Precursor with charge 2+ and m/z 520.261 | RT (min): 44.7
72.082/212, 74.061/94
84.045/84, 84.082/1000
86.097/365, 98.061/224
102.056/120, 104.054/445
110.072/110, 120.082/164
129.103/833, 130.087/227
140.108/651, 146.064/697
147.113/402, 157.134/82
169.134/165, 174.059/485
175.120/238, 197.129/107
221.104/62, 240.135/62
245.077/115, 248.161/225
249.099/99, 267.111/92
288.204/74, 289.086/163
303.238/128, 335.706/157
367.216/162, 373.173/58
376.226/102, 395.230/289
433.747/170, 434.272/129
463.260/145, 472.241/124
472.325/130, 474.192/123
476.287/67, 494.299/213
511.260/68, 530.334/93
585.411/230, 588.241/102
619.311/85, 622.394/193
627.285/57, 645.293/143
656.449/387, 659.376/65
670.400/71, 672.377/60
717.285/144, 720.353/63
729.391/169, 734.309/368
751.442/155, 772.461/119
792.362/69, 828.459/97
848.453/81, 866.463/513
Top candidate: (ac)-MDEKVFTK
Probability correct: 0.99
Calculated monoisotopic mass: 1038.5056 Da
Backbone bonds with an ion: 7 of 7
From protein: Serine/threonine-protein phosphatase 2A catalytic subunit alpha isoform (PPP2CA, P67775)
Taxon: Homo sapiens
Neutral mass: 1038.507 Da
Identified fragments: 72.082 [Imm-V], 74.061 [Imm-T], 84.045 [Imm-E-H2O], 84.082 [Imm-K-NH3], 102.056 [Imm-E], 104.054 [Imm-M], 120.082 [Imm-F], 129.103 [y1-H2O], 130.087 [y1-NH3], 146.064 [a1], 147.113 [y1], 174.059 [b1], 248.161 [y2], 289.086 [b2], 367.216 [y6-H2O²⁺], 373.173 [internal DEK], 376.226 [y6²⁺], 395.230 [y3], 472.241 [internal DEKV], 476.287 [y4-H2O], 494.299 [y4], 511.260 [precursor-H2O²⁺], 622.394 [y5], 627.285 [b5-H2O], 645.293 [b5], 751.442 [y6], 792.362 [b6], 848.453 [y7-H2O], 866.463 [y7]

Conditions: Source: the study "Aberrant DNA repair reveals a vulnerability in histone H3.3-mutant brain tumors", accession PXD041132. Sample from Homo sapiens. Conditions of this sample: strain: U2OS; material: cells (histone gel bands from total extract). Cleaved with trypsin. MS2 spectra: HCD, acquired on Q Exactive HF.